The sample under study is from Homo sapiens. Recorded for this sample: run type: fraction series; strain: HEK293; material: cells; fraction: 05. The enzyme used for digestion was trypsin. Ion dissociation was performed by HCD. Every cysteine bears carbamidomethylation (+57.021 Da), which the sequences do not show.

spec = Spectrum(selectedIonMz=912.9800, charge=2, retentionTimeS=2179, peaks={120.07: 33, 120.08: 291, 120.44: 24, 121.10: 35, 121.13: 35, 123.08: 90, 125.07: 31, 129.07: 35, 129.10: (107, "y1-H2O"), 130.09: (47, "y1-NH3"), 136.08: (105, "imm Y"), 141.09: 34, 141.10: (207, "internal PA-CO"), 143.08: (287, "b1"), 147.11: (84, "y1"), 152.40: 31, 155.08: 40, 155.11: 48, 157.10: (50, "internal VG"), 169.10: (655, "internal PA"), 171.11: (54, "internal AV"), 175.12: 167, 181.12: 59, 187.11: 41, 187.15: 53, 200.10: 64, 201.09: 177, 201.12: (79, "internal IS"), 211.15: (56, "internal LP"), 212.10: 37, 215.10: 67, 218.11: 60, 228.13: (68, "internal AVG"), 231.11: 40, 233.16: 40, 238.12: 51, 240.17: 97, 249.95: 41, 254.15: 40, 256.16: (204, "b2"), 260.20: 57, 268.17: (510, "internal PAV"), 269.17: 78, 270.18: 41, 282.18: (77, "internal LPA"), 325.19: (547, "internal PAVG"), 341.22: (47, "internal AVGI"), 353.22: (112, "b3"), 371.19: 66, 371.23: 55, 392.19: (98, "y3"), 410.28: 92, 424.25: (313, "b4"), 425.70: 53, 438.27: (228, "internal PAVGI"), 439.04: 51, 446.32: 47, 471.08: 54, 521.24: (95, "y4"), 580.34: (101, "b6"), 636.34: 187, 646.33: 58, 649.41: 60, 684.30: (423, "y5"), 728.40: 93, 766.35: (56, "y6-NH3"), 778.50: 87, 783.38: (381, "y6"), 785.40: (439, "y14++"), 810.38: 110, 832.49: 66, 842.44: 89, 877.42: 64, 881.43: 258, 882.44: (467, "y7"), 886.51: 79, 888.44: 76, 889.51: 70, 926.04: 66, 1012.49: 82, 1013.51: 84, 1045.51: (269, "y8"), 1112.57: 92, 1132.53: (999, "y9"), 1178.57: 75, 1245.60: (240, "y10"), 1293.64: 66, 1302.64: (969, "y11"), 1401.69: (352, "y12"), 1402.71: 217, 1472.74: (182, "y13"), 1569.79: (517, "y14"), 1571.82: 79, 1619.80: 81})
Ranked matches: {"(carb)-VLPAVGISYVVYENMK": "very strong"}
Mass error: -2.0 ppm; Matched intensity: 68%; Cleavages seen: 14 of 15; Protein match: Mitochondrial adenyl nucleotide antiporter SLC25A24 (SLC25A24, Q6NUK1); Taxon: Homo sapiens; Measured neutral mass: 1823.945 Da